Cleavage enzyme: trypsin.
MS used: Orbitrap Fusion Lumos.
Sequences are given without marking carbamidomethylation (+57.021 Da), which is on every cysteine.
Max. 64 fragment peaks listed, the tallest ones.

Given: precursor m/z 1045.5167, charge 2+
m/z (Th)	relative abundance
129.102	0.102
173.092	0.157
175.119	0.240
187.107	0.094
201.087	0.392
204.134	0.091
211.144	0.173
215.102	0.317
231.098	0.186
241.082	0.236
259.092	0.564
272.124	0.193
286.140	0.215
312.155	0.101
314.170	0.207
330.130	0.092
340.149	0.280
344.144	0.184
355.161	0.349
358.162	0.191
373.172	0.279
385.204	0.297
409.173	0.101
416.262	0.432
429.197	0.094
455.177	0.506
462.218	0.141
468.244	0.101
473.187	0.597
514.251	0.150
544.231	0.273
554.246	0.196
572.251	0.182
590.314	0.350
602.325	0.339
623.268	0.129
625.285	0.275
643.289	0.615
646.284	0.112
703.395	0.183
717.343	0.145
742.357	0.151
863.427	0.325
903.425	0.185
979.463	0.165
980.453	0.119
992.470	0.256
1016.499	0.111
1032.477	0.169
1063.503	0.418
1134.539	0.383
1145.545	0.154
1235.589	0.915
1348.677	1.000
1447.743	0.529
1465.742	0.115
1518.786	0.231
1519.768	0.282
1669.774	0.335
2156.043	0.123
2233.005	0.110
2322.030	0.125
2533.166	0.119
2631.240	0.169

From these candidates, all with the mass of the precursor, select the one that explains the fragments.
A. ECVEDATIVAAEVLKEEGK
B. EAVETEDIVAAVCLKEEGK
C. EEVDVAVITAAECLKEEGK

C fits best.

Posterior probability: 99%
Assignments: 129.102 = y1-H2O, 173.092 = internal-TA, 187.107 = y2-NH3, 201.087 = internal-AE, 204.134 = y2, 215.102 = internal-VD, 231.098 = a2, 241.082 = b2-H2O, 259.092 = b2, 272.124 = internal-AAE, 286.140 = internal-DVA, 314.170 = internal-VDV, 340.149 = b3-H2O, 344.144 = internal-EVD, 358.162 = b3, 373.172 = internal-TAAE, 385.204 = internal-VDVA, 455.177 = b4-H2O, 462.218 = y4, 473.187 = b4, 554.246 = b5-H2O, 572.251 = b5, 590.314 = y5, 625.285 = b6-H2O, 643.289 = b6, 703.395 = y6, 742.357 = b7, 863.427 = y7, 992.470 = y8, 1063.503 = y9, 1134.539 = y10, 1235.589 = y11, 1348.677 = y12, 1447.743 = y13, 1518.786 = y14